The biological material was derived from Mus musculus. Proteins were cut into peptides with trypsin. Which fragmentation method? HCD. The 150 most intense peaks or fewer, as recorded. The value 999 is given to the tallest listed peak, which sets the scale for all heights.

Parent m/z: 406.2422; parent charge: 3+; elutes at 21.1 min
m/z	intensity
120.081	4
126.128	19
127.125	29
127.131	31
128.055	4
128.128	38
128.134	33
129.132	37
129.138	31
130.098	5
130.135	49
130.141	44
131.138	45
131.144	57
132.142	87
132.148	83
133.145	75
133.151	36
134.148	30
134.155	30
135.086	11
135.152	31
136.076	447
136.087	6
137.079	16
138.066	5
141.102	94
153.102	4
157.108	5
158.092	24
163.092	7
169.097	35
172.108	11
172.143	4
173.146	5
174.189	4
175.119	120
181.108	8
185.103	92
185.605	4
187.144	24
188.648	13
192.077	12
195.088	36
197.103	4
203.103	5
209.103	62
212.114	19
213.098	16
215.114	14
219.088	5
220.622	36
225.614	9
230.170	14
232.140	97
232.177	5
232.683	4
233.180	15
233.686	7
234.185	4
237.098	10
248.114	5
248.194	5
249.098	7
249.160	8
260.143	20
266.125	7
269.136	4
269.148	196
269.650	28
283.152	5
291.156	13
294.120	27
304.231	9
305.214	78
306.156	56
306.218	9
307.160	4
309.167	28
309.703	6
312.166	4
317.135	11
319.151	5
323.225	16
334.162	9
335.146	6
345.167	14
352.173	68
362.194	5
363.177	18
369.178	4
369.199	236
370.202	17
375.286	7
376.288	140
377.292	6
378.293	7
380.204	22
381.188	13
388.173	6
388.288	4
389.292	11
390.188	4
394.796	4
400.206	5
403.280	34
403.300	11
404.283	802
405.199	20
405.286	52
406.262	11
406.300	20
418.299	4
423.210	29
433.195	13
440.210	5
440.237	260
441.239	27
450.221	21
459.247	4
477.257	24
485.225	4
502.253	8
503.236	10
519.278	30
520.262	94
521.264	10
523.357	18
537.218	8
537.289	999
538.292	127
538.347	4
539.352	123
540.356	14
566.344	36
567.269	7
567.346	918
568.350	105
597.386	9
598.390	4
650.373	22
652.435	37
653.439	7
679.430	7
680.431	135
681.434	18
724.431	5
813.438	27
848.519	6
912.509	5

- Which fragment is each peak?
  m/z 537.289: y5
m/z 567.346: b2
m/z 404.283: b1
m/z 136.076: imm Y
m/z 440.237: y4
m/z 369.199: y3
m/z 269.148: y5^2
m/z 376.288: a1
m/z 680.431: b3
m/z 538.292: y5 13C
m/z 539.352: a2
m/z 175.119: y1
m/z 568.350: b2 13C
m/z 232.140: y2
m/z 520.262: y5-17
m/z 141.102: int(PA-28)
m/z 185.103: y3^2
m/z 132.142: reporter ion
m/z 132.148: reporter ion
m/z 305.214: intact tag
m/z 133.145: reporter ion
m/z 352.173: y3-17
m/z 209.103: int(AH)
m/z 131.144: reporter ion
m/z 306.156: int(PAH)
m/z 405.286: b1 13C
m/z 130.135: reporter ion
m/z 131.138: reporter ion
m/z 130.141: reporter ion
m/z 128.128: reporter ion
m/z 652.435: a3
m/z 129.132: reporter ion
m/z 195.088: int(HG)
m/z 133.151: reporter ion
m/z 220.622: y4^2
m/z 169.097: int(PA)
m/z 128.134: reporter ion
m/z 135.152: reporter ion
m/z 129.138: reporter ion
m/z 127.131: reporter ion
m/z 134.148: reporter ion
m/z 134.155: reporter ion
m/z 127.125: reporter ion
m/z 423.210: y4-17
m/z 269.650: y5^2 13C
m/z 813.438: y7
m/z 441.239: y4 13C
m/z 158.092: y1-17
m/z 650.373: y6
m/z 126.128: reporter ion
m/z 363.177: int(PAHG)
m/z 681.434: b3 13C
m/z 370.202: y3 13C
m/z 137.079: imm Y 13C
m/z 540.356: a2 13C
m/z 215.114: y2-17
m/z 521.264: y5-17 13C
m/z 306.218: intact tag 13C
m/z 181.108: int(AH-28)
m/z 266.125: int(AHG)
m/z 653.439: a3 13C
m/z 377.292: a1 13C
m/z 848.519: b5
m/z 157.108: y1-18
m/z 307.160: int(PAH) 13C
m/z 185.605: y3^2 13C

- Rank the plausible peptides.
  [TMTpro]-VYIPAHGR
Assignment confidence: 0.99
Other possibilities: none

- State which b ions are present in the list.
  b1, b2, b3 and b5.

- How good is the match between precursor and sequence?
  m/z (calc) = 406.2422; error = -0.1 ppm.

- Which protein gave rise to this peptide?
  WD repeat-containing protein 7 (Wdr7, Q920I9), residues 413 to 420.